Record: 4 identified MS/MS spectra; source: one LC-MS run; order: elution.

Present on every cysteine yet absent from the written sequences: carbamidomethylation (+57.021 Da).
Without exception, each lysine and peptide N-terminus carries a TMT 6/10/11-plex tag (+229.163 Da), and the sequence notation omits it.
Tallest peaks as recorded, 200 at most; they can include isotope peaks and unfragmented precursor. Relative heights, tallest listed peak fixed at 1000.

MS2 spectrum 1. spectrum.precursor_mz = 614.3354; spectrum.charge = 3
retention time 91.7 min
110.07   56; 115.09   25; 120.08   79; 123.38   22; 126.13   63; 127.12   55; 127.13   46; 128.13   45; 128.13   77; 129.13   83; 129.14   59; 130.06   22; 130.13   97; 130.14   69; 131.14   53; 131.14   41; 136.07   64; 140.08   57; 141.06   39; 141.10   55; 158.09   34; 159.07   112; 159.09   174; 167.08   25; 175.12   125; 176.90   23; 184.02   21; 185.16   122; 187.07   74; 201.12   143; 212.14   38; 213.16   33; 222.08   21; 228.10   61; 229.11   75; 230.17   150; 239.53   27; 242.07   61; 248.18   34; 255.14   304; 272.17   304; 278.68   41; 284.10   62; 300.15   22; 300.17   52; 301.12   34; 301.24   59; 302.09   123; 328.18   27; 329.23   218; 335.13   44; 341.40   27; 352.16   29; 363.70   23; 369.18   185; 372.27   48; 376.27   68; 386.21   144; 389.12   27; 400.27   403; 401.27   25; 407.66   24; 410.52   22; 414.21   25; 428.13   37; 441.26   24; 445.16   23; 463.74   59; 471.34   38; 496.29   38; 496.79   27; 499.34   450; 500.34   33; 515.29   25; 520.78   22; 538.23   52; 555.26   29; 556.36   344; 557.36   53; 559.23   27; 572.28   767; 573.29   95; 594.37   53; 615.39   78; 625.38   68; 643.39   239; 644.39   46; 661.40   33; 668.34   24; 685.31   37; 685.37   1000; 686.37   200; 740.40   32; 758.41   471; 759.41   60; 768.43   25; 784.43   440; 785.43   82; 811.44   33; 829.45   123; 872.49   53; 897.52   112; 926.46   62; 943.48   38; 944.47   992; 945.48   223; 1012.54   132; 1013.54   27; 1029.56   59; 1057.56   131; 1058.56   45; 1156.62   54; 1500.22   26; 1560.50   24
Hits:
#1 VAVGSDADLVIWNPR - confident, 99%
Mods: only the fixed ones
Precursor neutral mass: 1839.984 Da
What each peak is: 126.13 reporter ion; 127.12 reporter ion; 127.13 reporter ion; 128.13 reporter ion; 128.13 reporter ion; 129.13 reporter ion; 129.14 reporter ion; 130.13 reporter ion; 130.14 reporter ion; 131.14 reporter ion; 131.14 reporter ion; 158.09 y(1)-NH3; 159.07 int DA-CO; 159.09 imm. W; 175.12 y(1); 185.16 int LV-CO; 187.07 int DA; 201.12 int DL-CO; 213.16 int LV; 229.11 int DL; 230.17 whole tag; 255.14 y(2)-NH3; 272.17 y(2); 300.15 int ADL; 300.17 int IW; 301.12 int WN; 301.24 a(1); 302.09 int DAD; 328.18 int DLV; 329.23 b(1); 369.18 y(3)-NH3; 372.27 a(2); 386.21 y(3); 389.12 int SDAD; 400.27 b(2); 401.27 b(2) isotope; 414.21 int IWN; 441.26 int DLVI; 471.34 a(3); 499.34 b(3); 500.34 b(3) isotope; 555.26 y(4)-NH3; 556.36 b(4); 557.36 b(4) isotope; 572.28 y(4); 573.29 y(4) isotope; 615.39 a(5); 625.38 b(5)-H2O; 643.39 b(5); 644.39 b(5) isotope; 668.34 y(5)-NH3; 685.37 y(5); 686.37 y(5) isotope; 740.40 b(6)-H2O; 758.41 b(6); 759.41 b(6) isotope; 784.43 y(6); 785.43 y(6) isotope; 811.44 b(7)-H2O; 829.45 b(7); 897.52 y(7); 926.46 b(8)-H2O; 944.47 b(8); 945.48 b(8) isotope; 1012.54 y(8); 1013.54 y(8) isotope; 1029.56 a(9); 1057.56 b(9); 1058.56 b(9) isotope; 1156.62 b(10)

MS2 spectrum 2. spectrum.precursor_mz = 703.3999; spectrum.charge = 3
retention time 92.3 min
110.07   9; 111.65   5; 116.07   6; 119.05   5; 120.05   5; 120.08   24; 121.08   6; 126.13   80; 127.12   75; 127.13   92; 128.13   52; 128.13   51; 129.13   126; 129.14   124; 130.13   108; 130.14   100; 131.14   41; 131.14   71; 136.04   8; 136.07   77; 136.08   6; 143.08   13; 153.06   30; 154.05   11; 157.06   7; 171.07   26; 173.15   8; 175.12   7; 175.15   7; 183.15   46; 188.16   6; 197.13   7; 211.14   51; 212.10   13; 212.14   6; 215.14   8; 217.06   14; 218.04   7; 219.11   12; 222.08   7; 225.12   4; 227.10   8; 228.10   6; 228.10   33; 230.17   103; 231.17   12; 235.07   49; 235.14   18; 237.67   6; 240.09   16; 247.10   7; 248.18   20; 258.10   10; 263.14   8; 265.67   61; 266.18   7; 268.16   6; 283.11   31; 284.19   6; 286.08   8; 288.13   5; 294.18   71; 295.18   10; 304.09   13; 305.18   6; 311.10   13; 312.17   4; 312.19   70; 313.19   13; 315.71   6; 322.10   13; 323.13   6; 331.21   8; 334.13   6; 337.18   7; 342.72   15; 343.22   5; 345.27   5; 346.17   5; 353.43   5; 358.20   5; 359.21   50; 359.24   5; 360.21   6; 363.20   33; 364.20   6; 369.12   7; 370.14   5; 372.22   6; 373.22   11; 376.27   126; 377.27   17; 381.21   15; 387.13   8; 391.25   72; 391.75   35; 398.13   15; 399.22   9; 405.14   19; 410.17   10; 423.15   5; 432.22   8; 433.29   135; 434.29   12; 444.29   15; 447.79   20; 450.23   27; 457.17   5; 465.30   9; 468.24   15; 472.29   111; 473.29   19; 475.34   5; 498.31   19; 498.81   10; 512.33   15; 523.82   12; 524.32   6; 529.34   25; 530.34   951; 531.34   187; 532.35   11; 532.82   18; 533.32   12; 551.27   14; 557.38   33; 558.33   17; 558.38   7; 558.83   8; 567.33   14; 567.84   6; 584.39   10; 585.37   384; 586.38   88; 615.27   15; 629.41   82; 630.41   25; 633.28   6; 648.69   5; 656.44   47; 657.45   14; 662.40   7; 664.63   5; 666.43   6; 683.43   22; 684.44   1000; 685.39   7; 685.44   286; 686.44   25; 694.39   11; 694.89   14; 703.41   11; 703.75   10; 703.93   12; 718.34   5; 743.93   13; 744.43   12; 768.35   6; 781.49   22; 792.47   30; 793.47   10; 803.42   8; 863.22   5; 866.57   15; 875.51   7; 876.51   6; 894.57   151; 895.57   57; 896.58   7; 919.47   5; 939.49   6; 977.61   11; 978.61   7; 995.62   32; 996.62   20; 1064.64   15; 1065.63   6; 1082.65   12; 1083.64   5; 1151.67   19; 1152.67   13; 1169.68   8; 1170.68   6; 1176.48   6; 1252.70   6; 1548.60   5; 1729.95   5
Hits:
#1 ELLVPLTSSM(ox)YVPGK - confident, 99%
Mods: oxidation on M10
Precursor neutral mass: 2107.178 Da
What each peak is: 126.13 reporter ion; 127.12 reporter ion; 127.13 reporter ion; 128.13 reporter ion; 128.13 reporter ion; 129.13 reporter ion; 129.14 reporter ion; 130.13 reporter ion; 130.14 reporter ion; 131.14 reporter ion; 131.14 reporter ion; 136.07 imm. Y; 183.15 int PL-CO; 197.13 int VP; 211.14 int PL; 212.14 int PL isotope; 215.14 int LT; 217.06 int SM(ox)-H2O; 230.17 whole tag; 231.17 whole tag isotope; 235.07 int SM(ox); 235.14 int YV-CO; 263.14 int YV; 265.67 y(3)^2+; 266.18 y(3)^2+ isotope; 283.11 int M(ox)Y-CO; 294.18 int PLT-H2O; 295.18 int PLT-H2O isotope; 304.09 int SSM(ox)-H2O; 311.10 int M(ox)Y; 312.19 int PLT; 313.19 int PLT isotope; 322.10 int SSM(ox); 331.21 a(1); 359.21 b(1); 359.24 y(1)-NH3; 360.21 b(1) isotope; 376.27 y(1); 377.27 y(1) isotope; 398.13 int SM(ox)Y; 399.22 int PLTS; 410.17 int M(ox)YV; 423.15 int TSSM(ox); 433.29 y(2); 434.29 y(2) isotope; 444.29 a(2); 472.29 b(2); 473.29 b(2) isotope; 512.33 y(3)-H2O; 530.34 y(3); 531.34 y(3) isotope; 532.35 y(3) 2nd isotope; 557.38 a(3); 558.38 a(3) isotope; 585.37 b(3); 586.38 b(3) isotope; 629.41 y(4); 630.41 y(4) isotope; 633.28 int PLTSSM(ox); 656.44 a(4); 657.45 a(4) isotope; 666.43 b(4)-H2O; 684.44 b(4); 685.44 b(4) isotope; 686.44 b(4) 2nd isotope; 781.49 b(5); 792.47 y(5); 793.47 y(5) isotope; 866.57 a(6); 875.51 y(6)-CH4SO; 876.51 y(6)-CH4SO isotope; 894.57 b(6); 895.57 b(6) isotope; 896.58 b(6) 2nd isotope; 939.49 y(6); 977.61 b(7)-H2O; 978.61 b(7)-H2O isotope; 995.62 b(7); 996.62 b(7) isotope; 1064.64 b(8)-H2O; 1065.63 b(8)-H2O isotope; 1082.65 b(8); 1083.64 b(8) isotope; 1151.67 b(9)-H2O; 1152.67 b(9)-H2O isotope; 1169.68 b(9); 1170.68 b(9) isotope

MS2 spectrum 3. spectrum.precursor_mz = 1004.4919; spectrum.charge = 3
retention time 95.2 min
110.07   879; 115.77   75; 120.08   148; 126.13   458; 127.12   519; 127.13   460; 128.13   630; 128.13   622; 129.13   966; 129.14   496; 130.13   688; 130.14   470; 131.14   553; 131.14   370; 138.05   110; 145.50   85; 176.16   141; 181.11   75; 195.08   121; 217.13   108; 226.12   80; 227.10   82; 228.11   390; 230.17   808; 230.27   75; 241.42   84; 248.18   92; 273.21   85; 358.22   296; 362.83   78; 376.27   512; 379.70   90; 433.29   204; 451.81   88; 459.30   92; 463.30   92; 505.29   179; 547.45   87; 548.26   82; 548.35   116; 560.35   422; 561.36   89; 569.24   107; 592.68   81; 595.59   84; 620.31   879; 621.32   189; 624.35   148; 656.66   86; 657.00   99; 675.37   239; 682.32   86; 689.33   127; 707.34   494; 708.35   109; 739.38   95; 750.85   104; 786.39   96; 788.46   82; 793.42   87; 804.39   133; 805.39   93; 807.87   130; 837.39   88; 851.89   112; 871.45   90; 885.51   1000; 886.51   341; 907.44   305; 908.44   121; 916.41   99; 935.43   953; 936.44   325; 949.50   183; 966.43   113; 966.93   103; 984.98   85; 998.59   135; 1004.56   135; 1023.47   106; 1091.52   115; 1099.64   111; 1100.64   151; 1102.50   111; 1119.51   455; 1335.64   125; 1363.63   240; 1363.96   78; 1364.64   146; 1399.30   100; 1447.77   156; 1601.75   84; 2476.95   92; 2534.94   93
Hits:
#1 QFDSPMPSPFHGGSFTLPLDTM(ox)K - confident, 99%
Mods: oxidation on M22
Precursor neutral mass: 3010.454 Da
What each peak is: 110.07 imm. H; 120.08 imm. F; 126.13 reporter ion; 127.12 reporter ion; 127.13 reporter ion; 128.13 reporter ion; 128.13 reporter ion; 129.13 reporter ion; 129.14 reporter ion; 130.13 reporter ion; 130.14 reporter ion; 131.14 reporter ion; 131.14 reporter ion; 230.17 whole tag; 358.22 b(1); 376.27 y(1); 459.30 y(2)-CH4SO; 505.29 b(2); 560.35 y(3)-CH4SO; 561.36 y(3)-CH4SO isotope; 620.31 b(3); 621.32 b(3) isotope; 624.35 y(3); 675.37 y(4)-CH4SO; 689.33 b(4)-H2O; 707.34 b(4); 739.38 y(4); 750.85 b(11)^2+; 786.39 b(5)-H2O; 788.46 y(5)-CH4SO; 804.39 b(5); 805.39 b(5) isotope; 807.87 b(13)^2+; 885.51 y(6)-CH4SO; 886.51 y(6)-CH4SO isotope; 907.44 a(6); 908.44 a(6) isotope; 916.41 b(15)-NH3^2+; 935.43 b(6); 936.44 b(6) isotope; 949.50 y(6); 966.43 b(16)-H2O^2+; 966.93 b(16)-H2O^2+ isotope; 998.59 y(7)-CH4SO; 1023.47 b(17)-NH3^2+; 1091.52 a(8); 1099.64 y(8)-CH4SO; 1100.64 y(8)-CH4SO isotope; 1102.50 b(8)-NH3; 1119.51 b(8); 1335.64 a(10); 1363.63 b(10); 1364.64 b(10) isotope; 1447.77 y(12)-CH4SO

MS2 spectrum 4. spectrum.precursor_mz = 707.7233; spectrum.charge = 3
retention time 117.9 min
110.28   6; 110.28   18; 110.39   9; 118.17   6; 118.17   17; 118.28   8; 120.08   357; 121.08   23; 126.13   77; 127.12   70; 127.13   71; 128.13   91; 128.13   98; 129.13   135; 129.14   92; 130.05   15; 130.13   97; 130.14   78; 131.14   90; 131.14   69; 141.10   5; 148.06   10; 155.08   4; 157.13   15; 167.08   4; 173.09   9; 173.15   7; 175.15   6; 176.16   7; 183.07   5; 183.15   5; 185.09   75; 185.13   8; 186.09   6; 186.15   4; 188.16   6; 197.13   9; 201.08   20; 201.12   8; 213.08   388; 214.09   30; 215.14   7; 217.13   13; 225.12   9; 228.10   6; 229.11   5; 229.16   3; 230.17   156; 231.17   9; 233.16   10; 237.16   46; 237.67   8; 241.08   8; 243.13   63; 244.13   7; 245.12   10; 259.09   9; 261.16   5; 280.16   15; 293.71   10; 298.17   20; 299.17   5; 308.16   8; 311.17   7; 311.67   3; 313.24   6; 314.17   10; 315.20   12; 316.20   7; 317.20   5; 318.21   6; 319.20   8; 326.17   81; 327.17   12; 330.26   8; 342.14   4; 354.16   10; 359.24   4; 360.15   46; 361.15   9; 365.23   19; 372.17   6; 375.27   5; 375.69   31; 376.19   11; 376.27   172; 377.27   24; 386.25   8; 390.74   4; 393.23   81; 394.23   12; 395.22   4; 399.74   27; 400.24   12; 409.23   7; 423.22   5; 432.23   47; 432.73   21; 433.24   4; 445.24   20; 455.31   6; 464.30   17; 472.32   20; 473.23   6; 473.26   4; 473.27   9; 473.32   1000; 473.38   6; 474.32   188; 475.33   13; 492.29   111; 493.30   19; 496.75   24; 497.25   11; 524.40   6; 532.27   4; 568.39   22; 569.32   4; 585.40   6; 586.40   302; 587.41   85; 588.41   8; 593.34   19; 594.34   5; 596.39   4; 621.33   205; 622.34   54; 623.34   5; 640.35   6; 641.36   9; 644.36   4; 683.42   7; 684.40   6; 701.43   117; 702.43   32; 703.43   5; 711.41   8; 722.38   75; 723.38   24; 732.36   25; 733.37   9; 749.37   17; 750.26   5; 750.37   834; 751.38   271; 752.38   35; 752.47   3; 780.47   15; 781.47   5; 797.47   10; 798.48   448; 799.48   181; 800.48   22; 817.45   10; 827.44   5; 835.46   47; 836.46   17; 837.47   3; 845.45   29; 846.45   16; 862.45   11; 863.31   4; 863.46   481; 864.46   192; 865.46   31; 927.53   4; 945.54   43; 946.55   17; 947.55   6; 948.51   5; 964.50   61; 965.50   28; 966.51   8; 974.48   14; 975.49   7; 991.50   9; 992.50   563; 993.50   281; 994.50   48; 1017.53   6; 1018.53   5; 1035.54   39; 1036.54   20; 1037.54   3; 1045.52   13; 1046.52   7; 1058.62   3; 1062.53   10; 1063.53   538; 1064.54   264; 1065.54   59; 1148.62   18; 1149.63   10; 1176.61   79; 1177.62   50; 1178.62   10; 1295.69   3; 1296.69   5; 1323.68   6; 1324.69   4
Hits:
#1 YVEELEALFPDLPK - confident, 99%
Mods: only the fixed ones
Precursor neutral mass: 2120.148 Da
What each peak is: 120.08 imm. F; 121.08 imm. F isotope; 126.13 reporter ion; 127.12 reporter ion; 127.13 reporter ion; 128.13 reporter ion; 128.13 reporter ion; 129.13 reporter ion; 129.14 reporter ion; 130.13 reporter ion; 130.14 reporter ion; 131.14 reporter ion; 131.14 reporter ion; 157.13 int AL-CO; 173.09 int EA-CO; 183.07 int EA-H2O; 185.09 int PD-CO; 185.13 int AL; 186.09 int PD-CO isotope; 201.08 int EA; 201.12 int VE-CO; 213.08 int PD; 214.09 int PD isotope; 215.14 int EL-CO; 217.13 int FP-CO; 225.12 int EL-H2O; 229.11 int VE; 230.17 whole tag; 231.17 whole tag isotope; 233.16 int LF-CO; 237.16 y(2)^2+; 237.67 y(2)^2+ isotope; 241.08 int EE-H2O; 243.13 int EL; 244.13 int EL isotope; 245.12 int FP; 259.09 int EE; 261.16 int LF; 293.71 y(3)^2+; 314.17 int LEA; 326.17 int PDL; 327.17 int PDL isotope; 354.16 int EEL-H2O; 359.24 y(1)-NH3; 360.15 int FPD; 361.15 int FPD isotope; 365.23 a(1); 372.17 int EEL; 376.27 y(1); 377.27 y(1) isotope; 390.74 y(5)-H2O^2+; 393.23 b(1); 394.23 b(1) isotope; 399.74 y(5)^2+; 400.24 y(5)^2+ isotope; 423.22 int PDLP; 455.31 y(2)-H2O; 464.30 a(2); 473.23 int LFPD; 473.27 y(6)^2+; 473.32 y(2); 474.32 y(2) isotope; 475.33 y(2) 2nd isotope; 492.29 b(2); 493.30 b(2) isotope; 568.39 y(3)-H2O; 586.40 y(3); 587.41 y(3) isotope; 588.41 y(3) 2nd isotope; 593.34 a(3); 594.34 a(3) isotope; 621.33 b(3); 622.34 b(3) isotope; 623.34 b(3) 2nd isotope; 683.42 y(4)-H2O; 684.40 y(4)-NH3; 701.43 y(4); 702.43 y(4) isotope; 703.43 y(4) 2nd isotope; 722.38 a(4); 723.38 a(4) isotope; 732.36 b(4)-H2O; 733.37 b(4)-H2O isotope; 750.37 b(4); 751.38 b(4) isotope; 752.38 b(4) 2nd isotope; 780.47 y(5)-H2O; 781.47 y(5)-H2O isotope; 798.48 y(5); 799.48 y(5) isotope; 800.48 y(5) 2nd isotope; 835.46 a(5); 836.46 a(5) isotope; 837.47 a(5) 2nd isotope; 845.45 b(5)-H2O; 846.45 b(5)-H2O isotope; 863.46 b(5); 864.46 b(5) isotope; 865.46 b(5) 2nd isotope; 927.53 y(6)-H2O; 945.54 y(6); 946.55 y(6) isotope; 947.55 y(6) 2nd isotope; 964.50 a(6); 965.50 a(6) isotope; 966.51 a(6) 2nd isotope; 974.48 b(6)-H2O; 975.49 b(6)-H2O isotope; 992.50 b(6); 993.50 b(6) isotope; 994.50 b(6) 2nd isotope; 1035.54 a(7); 1036.54 a(7) isotope; 1037.54 a(7) 2nd isotope; 1045.52 b(7)-H2O; 1046.52 b(7)-H2O isotope; 1058.62 y(7); 1063.53 b(7); 1064.54 b(7) isotope; 1065.54 b(7) 2nd isotope; 1148.62 a(8); 1149.63 a(8) isotope; 1176.61 b(8); 1177.62 b(8) isotope; 1178.62 b(8) 2nd isotope; 1295.69 a(9); 1296.69 a(9) isotope; 1323.68 b(9); 1324.69 b(9) isotope

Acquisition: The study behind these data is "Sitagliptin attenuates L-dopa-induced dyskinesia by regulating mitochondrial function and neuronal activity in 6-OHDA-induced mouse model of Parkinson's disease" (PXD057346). The biological source of the sample is Mus musculus. The sample: run type: fraction series; material: striatum; mixed conditions: vehicle + L-dopa and sitagliptin + L-dopa; fraction: fraction 03. Digestion was done with trypsin. Instrument = Orbitrap Exploris 240; fragmentation = HCD.